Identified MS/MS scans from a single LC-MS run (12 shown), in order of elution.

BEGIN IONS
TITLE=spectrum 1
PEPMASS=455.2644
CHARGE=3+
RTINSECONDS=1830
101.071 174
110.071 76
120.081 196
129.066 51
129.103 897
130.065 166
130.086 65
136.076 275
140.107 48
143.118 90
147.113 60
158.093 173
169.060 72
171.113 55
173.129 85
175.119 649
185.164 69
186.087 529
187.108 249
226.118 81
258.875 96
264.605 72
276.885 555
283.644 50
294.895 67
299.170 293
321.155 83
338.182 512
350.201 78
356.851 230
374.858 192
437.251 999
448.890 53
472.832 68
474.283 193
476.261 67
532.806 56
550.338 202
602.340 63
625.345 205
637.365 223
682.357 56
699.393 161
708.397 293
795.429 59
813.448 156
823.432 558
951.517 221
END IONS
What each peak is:
y1+ +R	175.119
y2+ +Y	338.182
y3+ +V	437.251
y4+ +I	550.338
y5+ +S	637.365
y6+ +A	708.397
y7+ +D	823.432
y8+ +K	951.517
y8++	476.261
y9++ +L	532.806
y11++ +GQ	625.345
b2+ +LG	171.113
b3+ +Q	299.170
b8+	813.448
y1-NH3+	158.093
y2-NH3+	321.155
b8-H2O+	795.429
a2+	143.118
internal GQ	186.087
imm. Q	101.071
imm. Y	136.076
Top candidate: LGQLKDASIVYR at M+1
Certainty: confident
Organism: Saccharomyces cerevisiae; Measured neutral mass: 1362.771 Da (M+1 peak)

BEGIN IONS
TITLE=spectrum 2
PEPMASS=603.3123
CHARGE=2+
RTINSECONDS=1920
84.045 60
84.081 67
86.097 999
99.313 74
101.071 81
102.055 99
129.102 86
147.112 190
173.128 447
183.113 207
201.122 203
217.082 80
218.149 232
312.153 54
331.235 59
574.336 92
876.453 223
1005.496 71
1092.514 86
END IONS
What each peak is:
y1+ +K	147.112
y2+ +A	218.149
y3+ +L	331.235
y5+ +GW	574.336
y8+ +SNT	876.453
y9+ +E	1005.496
b2+ +LS	201.122
y1-H2O+	129.102
b2-H2O+	183.113
b3-H2O+	312.153
a2+	173.128
internal SE	217.082
imm. E-H2O	84.045
imm. K-NH3	84.081
imm. L/I	86.097
imm. E	102.055
Top candidate: LSESNTGWLAK
Certainty: confident
Organism: Saccharomyces cerevisiae; Measured neutral mass: 1204.610 Da

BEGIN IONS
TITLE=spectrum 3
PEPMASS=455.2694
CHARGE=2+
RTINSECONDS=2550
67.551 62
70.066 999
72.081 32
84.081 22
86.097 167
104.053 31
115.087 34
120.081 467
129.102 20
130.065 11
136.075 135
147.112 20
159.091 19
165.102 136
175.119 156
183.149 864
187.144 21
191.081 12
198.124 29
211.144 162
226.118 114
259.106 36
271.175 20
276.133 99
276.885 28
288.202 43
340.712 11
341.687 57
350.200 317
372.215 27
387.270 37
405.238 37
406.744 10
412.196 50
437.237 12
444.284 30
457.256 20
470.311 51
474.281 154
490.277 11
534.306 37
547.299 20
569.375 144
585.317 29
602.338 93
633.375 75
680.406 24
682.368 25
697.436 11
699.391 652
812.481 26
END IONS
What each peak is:
y1+ +R	175.119
y2+ +I	288.202
y3+ +W	474.281
y4+ +Q	602.338
y5+ +P	699.391
y5++	350.200
y6+ +L	812.481
y6++	406.744
b2+ +PL	211.144
y2-NH3+	271.175
y3-NH3+	457.256
y4-NH3+	585.317
y5-NH3+	682.368
y5-NH3++	341.687
a2+	183.149
internal PQ-CO	198.124
internal PQ	226.118
internal PQW	412.196
imm. P	70.066
imm. L/I	86.097
imm. W	159.091
Top candidate: PLPQWIR
Certainty: confident
Organism: Saccharomyces cerevisiae; Measured neutral mass: 908.524 Da

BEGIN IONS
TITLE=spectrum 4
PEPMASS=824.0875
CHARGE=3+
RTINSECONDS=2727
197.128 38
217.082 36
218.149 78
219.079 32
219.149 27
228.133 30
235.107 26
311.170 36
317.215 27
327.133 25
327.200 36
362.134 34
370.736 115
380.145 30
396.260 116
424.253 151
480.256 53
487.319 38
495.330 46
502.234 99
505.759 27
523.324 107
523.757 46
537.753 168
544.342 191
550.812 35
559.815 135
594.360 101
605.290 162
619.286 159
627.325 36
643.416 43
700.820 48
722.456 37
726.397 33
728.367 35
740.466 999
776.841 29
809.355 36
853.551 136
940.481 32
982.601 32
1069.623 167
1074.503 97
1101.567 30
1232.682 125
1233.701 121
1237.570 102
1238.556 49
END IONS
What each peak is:
y2+ +AK	218.149
y3+ +V	317.215
y5+ +GL	487.319
y6+ +G	544.342
y7+ +V	643.416
y8+ +P	740.466
y8++	370.736
y9+ +I	853.551
y10+ +E	982.601
y11+ +S	1069.623
y12+ +Y	1232.682
b4+	480.256
b5+ +F	627.325
b6+ +T	728.367
b8++ +QM[Oxidation]	502.234
b9+ +A	1074.503
b9++	537.753
b10+ +Y	1237.570
b10++	619.286
b11++ +Y	700.820
internal PV	197.128
internal SE	217.082
internal M[Oxidation]A	219.079
internal GGL	228.133
internal AY	235.107
internal PVGG	311.170
internal YY	327.133
internal VGGL	327.200
internal YSE-H2O	362.134
internal YSE	380.145
internal PVGGL	424.253
internal PVGGLV	523.324
Top candidate: KDVHFTQM[Oxidation]AYYSEIPVGGLVAK at M+1
Certainty: confident
Organism: Saccharomyces cerevisiae; Measured neutral mass: 2469.241 Da (M+1 peak)

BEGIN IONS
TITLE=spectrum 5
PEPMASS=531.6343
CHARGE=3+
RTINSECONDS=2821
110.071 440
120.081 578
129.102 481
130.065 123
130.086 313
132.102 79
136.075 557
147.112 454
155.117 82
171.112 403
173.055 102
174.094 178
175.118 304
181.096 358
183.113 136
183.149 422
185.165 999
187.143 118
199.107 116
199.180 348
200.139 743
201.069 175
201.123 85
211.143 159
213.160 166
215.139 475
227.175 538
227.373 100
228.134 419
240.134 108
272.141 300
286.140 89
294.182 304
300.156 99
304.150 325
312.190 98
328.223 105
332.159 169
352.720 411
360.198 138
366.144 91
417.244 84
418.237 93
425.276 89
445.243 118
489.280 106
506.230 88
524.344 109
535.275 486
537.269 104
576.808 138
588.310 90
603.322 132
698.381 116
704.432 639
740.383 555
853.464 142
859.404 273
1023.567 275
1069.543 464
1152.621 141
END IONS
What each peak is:
y1+ +R	175.118
y4+ +NSI	489.280
y5+ +N	603.322
y6+ +H	740.383
y7+ +I	853.464
y9+ +GI	1023.567
y10+ +E	1152.621
y10++	576.808
b2+ +VL	213.160
y7-H2O++	418.237
a2+	185.165
internal IEG	300.156
imm. H	110.071
Top candidate: VLNIEGIIHNNSIR at M+1
Certainty: probable
Organism: Saccharomyces cerevisiae; Measured neutral mass: 1591.881 Da (M+1 peak)

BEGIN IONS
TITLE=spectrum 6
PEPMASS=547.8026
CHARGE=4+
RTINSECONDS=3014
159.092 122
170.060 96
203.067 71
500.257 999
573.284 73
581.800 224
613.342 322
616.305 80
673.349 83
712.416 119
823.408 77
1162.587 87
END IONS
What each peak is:
y4+	500.257
y5+ +L	613.342
y6+ +V	712.416
b7+	823.408
b10+ +PLE	1162.587
b10++	581.800
b10-NH3++	573.284
b12-NH3++	673.349
Top candidate: DKQNHLSPLEISIVLPNNR at M+1
Certainty: probable
Organism: Saccharomyces cerevisiae; Measured neutral mass: 2187.181 Da (M+1 peak)

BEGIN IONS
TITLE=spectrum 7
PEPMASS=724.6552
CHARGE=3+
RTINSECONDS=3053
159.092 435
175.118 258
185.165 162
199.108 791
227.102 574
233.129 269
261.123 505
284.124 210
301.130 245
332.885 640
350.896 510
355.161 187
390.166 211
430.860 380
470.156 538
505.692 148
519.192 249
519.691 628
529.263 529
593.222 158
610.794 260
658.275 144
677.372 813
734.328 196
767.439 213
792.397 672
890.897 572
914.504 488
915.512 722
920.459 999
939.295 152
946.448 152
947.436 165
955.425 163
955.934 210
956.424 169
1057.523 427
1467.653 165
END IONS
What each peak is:
y1+ +R	175.118
y5+	677.372
y6+ +D	792.397
y7+ +Q	920.459
y8+ +H	1057.523
y8++	529.263
y9++ +Y	610.794
y14++	890.897
y15++ +E	955.425
b2+ +YP	261.123
b3+ +E	390.166
a2+	233.129
internal PE-CO	199.108
internal PE	227.102
internal PEG	284.124
internal YH	301.130
internal PEGA	355.161
imm. W	159.092
y15++ M+1	955.934
Top candidate: YPEGAWMDYHQDFNLQR at M+2
Certainty: confident
Organism: Saccharomyces cerevisiae; Measured neutral mass: 2170.944 Da (M+2 peak)

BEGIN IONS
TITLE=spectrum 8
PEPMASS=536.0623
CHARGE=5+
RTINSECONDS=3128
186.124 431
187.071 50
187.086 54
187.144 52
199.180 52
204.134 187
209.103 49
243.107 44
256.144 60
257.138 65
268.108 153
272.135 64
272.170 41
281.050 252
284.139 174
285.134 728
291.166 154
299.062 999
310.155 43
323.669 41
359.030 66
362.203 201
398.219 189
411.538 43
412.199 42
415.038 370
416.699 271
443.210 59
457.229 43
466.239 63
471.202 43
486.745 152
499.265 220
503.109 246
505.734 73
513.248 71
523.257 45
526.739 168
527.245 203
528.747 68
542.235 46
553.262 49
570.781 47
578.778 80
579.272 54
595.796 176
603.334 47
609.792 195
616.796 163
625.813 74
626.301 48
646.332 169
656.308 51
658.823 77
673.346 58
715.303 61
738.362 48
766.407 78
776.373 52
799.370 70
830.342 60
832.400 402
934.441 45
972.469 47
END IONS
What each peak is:
y2+ +GK	204.134
y3+ +S	291.166
y4+ +A	362.203
y5+ +H	499.265
y6+ +F	646.332
y6++	323.669
y8+ +GE	832.400
y8++	416.699
y9++ +V	466.239
y10++ +N	523.257
b2+ +FH	285.134
b3+ +L	398.219
b4+ +D	513.248
b6+ +SD	715.303
b7+ +D	830.342
b10++ +KLF	609.792
y2-H2O+	186.124
y9-H2O++	457.229
y11-NH3++	578.778
b8-NH3++	471.202
b9-H2O++	527.245
a2+	257.138
internal GE	187.071
internal HA	209.103
internal QN	243.107
internal PW-CO	256.144
internal PW	284.139
internal PWQ	412.199
Top candidate: FHLDSDDKLFPWQNVGEFHASGK at M+2
Certainty: confident
Organism: Saccharomyces cerevisiae; Measured neutral mass: 2675.275 Da (M+2 peak)

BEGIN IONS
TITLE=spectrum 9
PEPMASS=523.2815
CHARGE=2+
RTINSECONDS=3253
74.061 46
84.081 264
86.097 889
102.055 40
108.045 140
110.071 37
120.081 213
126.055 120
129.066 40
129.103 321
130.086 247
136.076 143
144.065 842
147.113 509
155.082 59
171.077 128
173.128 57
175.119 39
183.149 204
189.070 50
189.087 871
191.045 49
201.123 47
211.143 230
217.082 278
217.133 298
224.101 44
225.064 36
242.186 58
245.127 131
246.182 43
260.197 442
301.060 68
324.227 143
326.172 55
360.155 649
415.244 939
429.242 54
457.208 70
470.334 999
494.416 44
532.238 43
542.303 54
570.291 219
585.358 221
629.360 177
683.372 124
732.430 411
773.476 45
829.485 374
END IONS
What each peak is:
y1+ +K	147.113
y2+ +L	260.197
y4+ +PI	470.334
y5+ +D	585.358
y6+ +F	732.430
y7+ +P	829.485
y7++	415.244
b2+ +DT	217.082
y1-H2O+	129.103
y1-NH3+	130.086
y2-H2O+	242.186
a2+	189.087
internal PI-CO	183.149
internal PI	211.143
internal PF-CO	217.133
internal PF	245.127
internal PIL	324.227
internal DPI	326.172
internal PFD	360.155
internal PFDP	457.208
internal PFDPI	570.291
internal PFDPIL	683.372
imm. T	74.061
imm. K-NH3	84.081
imm. L/I	86.097
imm. F	120.081
Top candidate: DTPFDPILK
Certainty: confident
Organism: Saccharomyces cerevisiae; Measured neutral mass: 1044.548 Da; Termini: one end was not made by the enzyme

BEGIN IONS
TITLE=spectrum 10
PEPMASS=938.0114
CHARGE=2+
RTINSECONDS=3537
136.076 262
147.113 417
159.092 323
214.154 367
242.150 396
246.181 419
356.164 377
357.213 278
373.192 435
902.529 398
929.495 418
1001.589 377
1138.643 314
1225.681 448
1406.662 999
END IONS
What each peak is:
y1+ +K	147.113
y2+ +V	246.181
y9+	1001.589
y10+ +H	1138.643
y11+ +S	1225.681
b2+ +QL	242.150
b3+ +M	373.192
y3-H2O+	357.213
b3-NH3+	356.164
a2+	214.154
imm. Y	136.076
Top candidate: QLMYLSHVEATILEVK at M+1
Certainty: confident
Organism: Saccharomyces cerevisiae; Measured neutral mass: 1874.008 Da (M+1 peak)

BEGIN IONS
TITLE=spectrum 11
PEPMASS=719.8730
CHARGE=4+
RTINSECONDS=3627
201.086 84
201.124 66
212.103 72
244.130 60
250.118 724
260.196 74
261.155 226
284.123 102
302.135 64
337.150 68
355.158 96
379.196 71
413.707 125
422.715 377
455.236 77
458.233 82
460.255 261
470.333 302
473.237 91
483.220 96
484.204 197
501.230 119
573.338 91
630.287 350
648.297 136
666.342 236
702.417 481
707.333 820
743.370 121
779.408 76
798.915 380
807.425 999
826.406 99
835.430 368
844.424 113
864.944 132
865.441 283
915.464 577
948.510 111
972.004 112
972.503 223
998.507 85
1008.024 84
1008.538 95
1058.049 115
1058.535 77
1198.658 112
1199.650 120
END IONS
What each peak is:
y2+ +NK	261.155
y6+	707.333
y7+ +K	835.430
y8+ +I	948.510
y10+ +HL	1198.658
y14++	807.425
y15++ +D	864.944
y16++ +T	915.464
y17++ +L	972.004
y19++ +TA	1058.049
b5+	501.230
b6+ +F	648.297
y2-NH3+	244.130
y14-NH3++	798.915
y18-H2O++	998.507
b3-NH3+	284.123
b4-NH3+	355.158
b5-H2O+	483.220
b5-NH3+	484.204
b6-H2O+	630.287
b7-H2O+	743.370
b8-H2O+	844.424
a5+	473.237
internal AE	201.086
internal PN	212.103
internal TAE	302.135
internal GFHL	455.236
y15++ M+1	865.441
y17++ M+1	972.503
Top candidate: QATAEFLTALTDPNGFHLIKPGYENK at M+1
Certainty: probable
Organism: Saccharomyces cerevisiae; Measured neutral mass: 2875.463 Da (M+1 peak)

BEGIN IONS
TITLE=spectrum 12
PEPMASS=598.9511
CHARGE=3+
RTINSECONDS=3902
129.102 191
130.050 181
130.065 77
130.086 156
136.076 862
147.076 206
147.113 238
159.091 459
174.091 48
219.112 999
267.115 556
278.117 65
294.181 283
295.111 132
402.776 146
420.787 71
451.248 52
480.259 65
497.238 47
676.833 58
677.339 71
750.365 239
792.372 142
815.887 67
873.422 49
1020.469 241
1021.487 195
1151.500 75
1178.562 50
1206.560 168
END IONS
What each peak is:
y1+ +K	147.113
y2+ +F	294.181
y3+ +W	480.259
y10++	676.833
y11++ +F	750.365
y12++ +M	815.887
b2+ +YM	295.111
y1-H2O+	129.102
y1-NH3+	130.086
a2+	267.115
imm. Y	136.076
imm. W	159.091
y10++ M+1	677.339
Top candidate: YMFFRPEDVEWFK at M+1
Certainty: confident
Organism: Saccharomyces cerevisiae; Measured neutral mass: 1793.831 Da (M+1 peak)

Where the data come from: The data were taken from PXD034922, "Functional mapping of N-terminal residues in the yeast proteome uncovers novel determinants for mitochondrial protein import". Organism of origin: Saccharomyces cerevisiae. The study tests whether N-terminal acetyltransferases NatA, NatB and NatC bind translating ribosomes that make specific sets of proteins, especially mitochondrial precursors for NatC. Protein A-tagged catalytic subunits (Ard1p, Nat3p, Mak3p) were immunoprecipitated by selective translating ribosome affinity purification, with an untagged strain as control. Co-purified proteins were identified by label-free LC-MS/MS in two independent experiments. Sample conditions: strain: BY4741; material: cells; genotype: ARD1-protein A tagged; treatment: bait Ard1p (NatA); extract: IgG affinity purification of translating ribosomes (sel-TRAP). Protein digestion was performed with trypsin. Spectra from Q Exactive, fragmentation method HCD.